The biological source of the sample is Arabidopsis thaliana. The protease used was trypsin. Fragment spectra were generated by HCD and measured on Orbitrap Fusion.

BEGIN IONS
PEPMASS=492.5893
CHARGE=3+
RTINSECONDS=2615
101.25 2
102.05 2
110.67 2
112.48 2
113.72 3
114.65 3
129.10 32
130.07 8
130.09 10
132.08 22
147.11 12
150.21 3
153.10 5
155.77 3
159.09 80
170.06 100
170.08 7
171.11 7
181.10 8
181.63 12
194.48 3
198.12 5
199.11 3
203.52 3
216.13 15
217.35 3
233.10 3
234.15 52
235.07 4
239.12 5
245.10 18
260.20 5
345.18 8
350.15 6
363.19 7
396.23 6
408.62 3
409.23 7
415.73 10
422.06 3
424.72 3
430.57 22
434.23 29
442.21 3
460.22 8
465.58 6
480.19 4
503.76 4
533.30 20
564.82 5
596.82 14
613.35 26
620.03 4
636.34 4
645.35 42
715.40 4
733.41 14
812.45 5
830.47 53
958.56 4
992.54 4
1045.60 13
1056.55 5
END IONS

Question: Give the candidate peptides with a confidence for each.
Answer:
  WPM[Oxidation]SKPSLVAESK - 90%
  WPM[Oxidation]SKPSVIAESK - 10%
The fragments do not clearly separate these candidates.

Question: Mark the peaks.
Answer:
mz,ion
147.11,y1
234.15,y2
363.19,y3
434.23,y4
533.30,y5
733.41,y7
830.47,y8
415.73,y8²⁺
958.56,y9
1045.60,y10
596.82,y11²⁺
645.35,y12²⁺
430.57,y12³⁺
129.10,y1-H2O
130.09,y1-NH3
216.13,y2-H2O
345.18,y3-H2O
715.40,y7-H2O
812.45,y8-H2O
564.82,y11-CH4SO²⁺
613.35,y12-CH4SO²⁺
636.34,y12-H2O²⁺
171.11,internal VA
235.07,internal M[Oxidation]S
245.10,internal PM[Oxidation]
460.22,internal PM[Oxidation]SK
102.05,Imm-E
159.09,Imm-W